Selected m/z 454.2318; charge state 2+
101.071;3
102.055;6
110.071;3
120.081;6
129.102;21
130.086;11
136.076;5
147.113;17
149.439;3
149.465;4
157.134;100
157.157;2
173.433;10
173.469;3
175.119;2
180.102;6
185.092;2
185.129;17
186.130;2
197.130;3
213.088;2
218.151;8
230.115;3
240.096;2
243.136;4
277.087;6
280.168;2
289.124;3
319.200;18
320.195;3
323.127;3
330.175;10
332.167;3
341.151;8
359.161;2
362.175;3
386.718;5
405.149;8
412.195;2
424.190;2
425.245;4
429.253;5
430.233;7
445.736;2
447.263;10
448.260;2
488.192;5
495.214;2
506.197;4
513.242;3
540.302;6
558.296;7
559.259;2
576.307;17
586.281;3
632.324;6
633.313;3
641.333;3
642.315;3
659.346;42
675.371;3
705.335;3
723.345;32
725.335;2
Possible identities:
1. AIM(+15.99)EQTAK 99%
Molecular formula: C37H66N10O14S | Calculated mass: 906.4481 Da | Error: +1.1 ppm | Explained intensity: 74% | Bond coverage: 6 of 7 | Observed mass: 906.449 Da | Stretches of unproven order: A1-I2
Peak assignments: 147.113 [y(1)], 218.151 [y(2)], 319.200 [y(3)], 447.263 [y(4)], 576.307 [y(5)], 723.345 [y(6)], 362.175 [y(6)(2+)], 185.129 [b(2)], 332.167 [b(3)], 129.102 [y(1)-H2O], 130.086 [y(1)-NH3], 429.253 [y(4)-H2O], 430.233 [y(4)-NH3], 558.296 [y(5)-H2O], 659.346 [y(6)-CH4SO], 705.335 [y(6)-H2O], 330.175 [y(6)-CH4SO(2+)], 157.134 [a(2)], 230.115 [internal QT], 277.087 [internal M(+15.99)E], 341.151 [internal EQT-H2O], 359.161 [internal EQT], 405.149 [internal M(+15.99)EQ], 506.197 [internal M(+15.99)EQT], 101.071 [Imm-Q], 102.055 [Imm-E], 186.130 [b(2) M+1]

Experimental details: Sample: Fusobacterium nucleatum subsp. nucleatum ATCC 23726. Proteins alkylated, acetone precipitated and trypsin digested; peptides desalted and analysed by nano LC-MS/MS on an Orbitrap Fusion with PicoView ion source. Sample details: strain: ATCC 23726. Proteins were proteolysed with trypsin. Run on Orbitrap Fusion, fragmented with HCD.